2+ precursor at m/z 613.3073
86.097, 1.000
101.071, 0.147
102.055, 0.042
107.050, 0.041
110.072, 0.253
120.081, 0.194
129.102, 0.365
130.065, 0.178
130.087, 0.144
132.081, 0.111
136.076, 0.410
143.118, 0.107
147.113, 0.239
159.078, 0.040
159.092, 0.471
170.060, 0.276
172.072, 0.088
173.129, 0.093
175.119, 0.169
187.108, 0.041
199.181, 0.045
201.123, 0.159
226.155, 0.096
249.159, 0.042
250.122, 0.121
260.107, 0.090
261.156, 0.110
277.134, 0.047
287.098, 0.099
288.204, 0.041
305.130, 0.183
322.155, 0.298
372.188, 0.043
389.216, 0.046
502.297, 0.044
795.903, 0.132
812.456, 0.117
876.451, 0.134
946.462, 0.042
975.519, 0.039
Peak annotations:
147.11 y1 +K
261.16 y2 +N
389.22 y3 +Q
502.30 y4 +I
876.45 y7 +NLM[Oxidation]
129.10 y1-H2O
130.09 y1-NH3
372.19 y3-NH3
322.16 a2
86.10 immonium L/I
101.07 immonium Q
136.08 immonium Y
159.09 immonium W
Matches: {"WYNLM[Oxidation]IQNK": "99%"}
Elemental formula: C56H84N14O15S
Theoretical neutral mass: 1224.5961 Da
Cleavages seen: 5 of 8
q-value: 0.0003
Precursor neutral mass: 1224.600 Da
Residues the ladder does not order: W1-Y2, N3-M5

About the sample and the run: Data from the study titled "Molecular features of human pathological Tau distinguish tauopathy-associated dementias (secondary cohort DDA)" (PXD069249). Derived from Homo sapiens. Conditions of this sample: material: brain tissue, Brodmann area 39; extract: sarkosyl-insoluble fraction; clinical group: corticobasal degeneration. Digestion enzyme: trypsin. Instrument: Q Exactive HF, HCD.